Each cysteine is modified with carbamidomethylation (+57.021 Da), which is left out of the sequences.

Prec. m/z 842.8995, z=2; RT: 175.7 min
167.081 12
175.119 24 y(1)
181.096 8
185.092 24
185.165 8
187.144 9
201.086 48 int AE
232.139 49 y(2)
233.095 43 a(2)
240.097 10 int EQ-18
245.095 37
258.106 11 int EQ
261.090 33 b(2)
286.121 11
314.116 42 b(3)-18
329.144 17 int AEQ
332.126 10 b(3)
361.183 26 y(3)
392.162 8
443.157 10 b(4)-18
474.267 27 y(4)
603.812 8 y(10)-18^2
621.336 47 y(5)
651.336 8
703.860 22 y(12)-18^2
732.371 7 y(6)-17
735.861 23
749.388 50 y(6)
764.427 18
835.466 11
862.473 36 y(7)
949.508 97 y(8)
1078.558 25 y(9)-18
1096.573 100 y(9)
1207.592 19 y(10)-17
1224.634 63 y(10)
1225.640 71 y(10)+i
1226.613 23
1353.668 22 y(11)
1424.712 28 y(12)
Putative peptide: EMAEQFSLQFLEGR - 99%
PTMs: none
Backbone bonds with an ion: 12 of 13
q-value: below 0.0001
From protein: Glutamate dehydrogenase (gdhA, Q9HVJ7)
Neutral mass: 1683.784 Da

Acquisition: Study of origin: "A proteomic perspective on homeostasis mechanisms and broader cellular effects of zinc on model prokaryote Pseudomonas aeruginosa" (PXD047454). The sample derives from Pseudomonas aeruginosa PAO1. Proteomic study of how zinc availability affects Pseudomonas aeruginosa, comparing cultures grown in M9 minimal medium with or without 14.2 µM added Zn2+. Strain MPAO1 and a cntM knockout unable to make the zinc-complexing metabolite pseudopaline were used, with biological triplicates analysed by both DDA and DIA. The sample: material: cells; medium: M9 minimal medium; time: 16 h (mid-log phase). Digestion protease: trypsin. The measurements were made on Q Exactive.